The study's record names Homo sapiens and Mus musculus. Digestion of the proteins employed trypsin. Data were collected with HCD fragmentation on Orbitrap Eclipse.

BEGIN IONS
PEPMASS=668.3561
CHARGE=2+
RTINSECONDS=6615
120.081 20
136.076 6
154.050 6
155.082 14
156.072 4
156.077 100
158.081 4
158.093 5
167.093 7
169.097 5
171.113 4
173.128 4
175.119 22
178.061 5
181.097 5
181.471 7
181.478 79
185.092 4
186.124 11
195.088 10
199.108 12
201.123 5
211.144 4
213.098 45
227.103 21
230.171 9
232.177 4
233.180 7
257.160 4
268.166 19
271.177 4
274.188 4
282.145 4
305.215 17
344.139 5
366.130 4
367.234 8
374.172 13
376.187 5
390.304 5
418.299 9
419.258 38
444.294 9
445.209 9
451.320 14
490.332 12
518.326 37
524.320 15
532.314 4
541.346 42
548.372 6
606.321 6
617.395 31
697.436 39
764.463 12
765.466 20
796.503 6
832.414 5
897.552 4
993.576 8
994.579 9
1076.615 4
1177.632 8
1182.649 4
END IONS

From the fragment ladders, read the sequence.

For precursor m/z 668.3561 and charge 2+: neutral mass 1334.698 Da.

Here is the y series, read from the C-terminus and starting from water plus a proton (19.018):
y1 156.077: +137.059 = H
y2 213.098: +57.021 = G
y3 344.139: +131.041 = M
Spacing between the final y ion and MH+: 991.57 = an open gap

With a proton (1.007) as the starting point, the b ladder from the N-terminus reads:
b1 419.258: +418.251 = N with the terminal +304.21
b2 518.326: +99.068 = V
b3 617.395: +99.069 = V
b4 764.463: +147.068 = F

Between the cleavages of b 764.463 and y 344.139, by the precursor mass: 228.11 = a gap (could be D + L/I, or E + V, or M + P, in either order)

These steps get as far as [+304.2071]-NVVF<228.11>MGH, leaving the gaps open.

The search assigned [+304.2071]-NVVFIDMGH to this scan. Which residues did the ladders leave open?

Gap 228.11 -> ID (228.111)
The peptide's calculated mass is 1334.698 Da.

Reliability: 99%
Identified fragments: {"F immonium": 120.081, "y1": 156.077, "y2-H2O": 195.088, "y2": 213.098, "intact tag": 305.215, "y3": 344.139, "int(FID)": 376.187, "b1": 419.258, "a2": 490.332, "b2": 518.326, "b3": 617.395, "b4": 764.463}